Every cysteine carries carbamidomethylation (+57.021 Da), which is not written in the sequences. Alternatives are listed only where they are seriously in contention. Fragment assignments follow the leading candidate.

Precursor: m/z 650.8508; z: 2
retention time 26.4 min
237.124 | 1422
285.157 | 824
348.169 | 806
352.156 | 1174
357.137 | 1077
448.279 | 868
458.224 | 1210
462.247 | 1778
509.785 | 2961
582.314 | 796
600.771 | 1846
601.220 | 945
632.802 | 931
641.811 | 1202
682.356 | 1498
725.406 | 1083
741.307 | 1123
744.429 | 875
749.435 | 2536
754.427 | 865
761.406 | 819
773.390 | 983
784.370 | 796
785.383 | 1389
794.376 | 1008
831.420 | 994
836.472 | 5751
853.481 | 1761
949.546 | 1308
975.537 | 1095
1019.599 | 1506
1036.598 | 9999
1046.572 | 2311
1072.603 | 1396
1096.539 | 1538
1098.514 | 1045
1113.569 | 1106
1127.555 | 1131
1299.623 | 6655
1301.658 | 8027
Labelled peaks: 448.28: y(4) | 749.44: y(7) | 836.47: y(8) | 949.55: y(9) | 1036.60: y(10) | 352.16: b(3) | 509.79: y(10)-18^2+ | 237.12: a(2)
Rank 1: TYSLSSTLTLSK
Probability correct: 0.85
Next best: something unlisted (0.15)
Mods: none; Elemental formula: C57H97N13O21; Precursor error: -4.0 ppm; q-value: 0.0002; Peptide ends: one end was not made by the enzyme; Stretches of unproven order: T1-Y2, S6-L8, T9-K12

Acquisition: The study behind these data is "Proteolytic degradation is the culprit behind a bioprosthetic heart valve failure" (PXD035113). Taxonomy: Homo sapiens. Digest: trypsin. The experiment used maXis as its mass spectrometer.